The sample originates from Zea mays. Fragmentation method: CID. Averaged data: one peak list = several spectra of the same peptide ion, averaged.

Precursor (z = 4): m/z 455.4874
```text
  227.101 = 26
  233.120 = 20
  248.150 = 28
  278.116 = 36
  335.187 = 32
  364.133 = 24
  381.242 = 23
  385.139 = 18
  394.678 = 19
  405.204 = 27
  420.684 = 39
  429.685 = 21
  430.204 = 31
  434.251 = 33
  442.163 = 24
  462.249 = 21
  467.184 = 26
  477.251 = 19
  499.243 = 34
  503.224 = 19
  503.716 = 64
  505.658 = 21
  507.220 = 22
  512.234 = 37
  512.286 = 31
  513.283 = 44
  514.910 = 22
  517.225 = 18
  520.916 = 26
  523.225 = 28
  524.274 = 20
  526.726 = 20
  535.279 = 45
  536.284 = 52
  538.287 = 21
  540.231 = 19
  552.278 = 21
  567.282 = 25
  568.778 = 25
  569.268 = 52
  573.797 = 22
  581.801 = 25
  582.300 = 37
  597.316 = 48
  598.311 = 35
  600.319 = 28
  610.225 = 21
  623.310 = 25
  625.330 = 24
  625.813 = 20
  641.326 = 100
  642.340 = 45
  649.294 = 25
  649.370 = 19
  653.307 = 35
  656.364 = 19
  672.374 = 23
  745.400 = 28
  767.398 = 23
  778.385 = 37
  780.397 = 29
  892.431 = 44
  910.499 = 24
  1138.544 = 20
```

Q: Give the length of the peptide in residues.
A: Its length is 15 residues.

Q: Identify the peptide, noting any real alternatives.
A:
#1 LQQEALIMNHELHSR (99%)

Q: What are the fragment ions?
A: {"512.29": "y4", "641.33": "y5", "778.39": "y6", "892.43": "y7", "512.23": "y8(2+)", "568.78": "y9(2+)", "499.24": "b4", "623.31": "y5-18", "503.22": "y8-18(2+)", "503.72": "y8-17(2+)", "642.34": "y5 13C"}

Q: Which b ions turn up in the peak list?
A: b4.